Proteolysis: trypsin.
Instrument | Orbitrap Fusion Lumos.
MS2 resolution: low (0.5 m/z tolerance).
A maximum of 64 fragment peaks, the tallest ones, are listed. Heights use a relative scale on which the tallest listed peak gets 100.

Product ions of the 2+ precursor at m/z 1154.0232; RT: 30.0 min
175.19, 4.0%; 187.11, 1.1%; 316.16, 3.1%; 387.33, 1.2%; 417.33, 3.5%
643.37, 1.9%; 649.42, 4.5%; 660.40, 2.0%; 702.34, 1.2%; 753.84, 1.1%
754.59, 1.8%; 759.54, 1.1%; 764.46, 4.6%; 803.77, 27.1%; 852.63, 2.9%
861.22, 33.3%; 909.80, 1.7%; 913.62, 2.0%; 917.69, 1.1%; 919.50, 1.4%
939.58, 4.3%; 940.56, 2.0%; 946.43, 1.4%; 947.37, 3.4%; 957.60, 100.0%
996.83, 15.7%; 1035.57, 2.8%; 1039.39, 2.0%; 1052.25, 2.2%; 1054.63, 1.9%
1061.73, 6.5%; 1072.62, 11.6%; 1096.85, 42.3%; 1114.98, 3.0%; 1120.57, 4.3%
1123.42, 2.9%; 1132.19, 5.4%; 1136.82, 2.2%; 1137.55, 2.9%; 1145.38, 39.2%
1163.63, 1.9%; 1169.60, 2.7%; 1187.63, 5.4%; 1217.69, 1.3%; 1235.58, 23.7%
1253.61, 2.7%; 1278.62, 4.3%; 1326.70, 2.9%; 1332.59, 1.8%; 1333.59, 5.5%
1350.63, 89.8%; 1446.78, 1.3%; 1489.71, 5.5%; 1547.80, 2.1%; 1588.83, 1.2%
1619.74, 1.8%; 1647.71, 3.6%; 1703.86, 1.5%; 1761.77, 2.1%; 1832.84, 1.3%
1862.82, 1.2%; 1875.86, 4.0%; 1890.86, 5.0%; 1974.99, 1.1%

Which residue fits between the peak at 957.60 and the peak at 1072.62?
The step is 115.02; aspartate (D) has residue mass 115.03 and matches it.

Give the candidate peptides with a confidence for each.
DAEVGDDVYRDDPTVNELER [high]

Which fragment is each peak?
175.19 is y1, 187.11 is b2, 316.16 is b3, 417.33 is y3, 660.40 is y5, 702.34 is b7, 759.54 is y6, 803.77 is y13++, 861.22 is y14++, 939.58 is y8-H2O, 946.43 is b9-H2O, 957.60 is y8, 996.83 is y17++, 1052.25 is y18-H2O++, 1054.63 is y9-H2O, 1072.62 is y9, 1096.85 is y19++, 1120.57 is b10, 1145.38 is parent-H2O++, 1169.60 is y10-H2O, 1187.63 is y10, 1235.58 is b11, 1326.70 is y11-NH3, 1332.59 is b12-H2O, 1333.59 is b12-NH3, 1350.63 is b12, 1489.71 is y12-NH3, 1588.83 is y13-NH3, 1647.71 is b15, 1703.86 is y14-NH3, 1761.77 is b16, 1875.86 is y16-NH3, 1890.86 is b17, 1974.99 is y17-NH3

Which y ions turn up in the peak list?
y1, y3, y5, y6, y8, y9, y10, y13, y14, y17 and y19.

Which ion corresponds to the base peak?
m/z 957.60 is due to y8, that is, the last 8 residues (PTVNELER), charge 1+.

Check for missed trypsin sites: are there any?
Missed cleavages: 1; C-terminal to R10.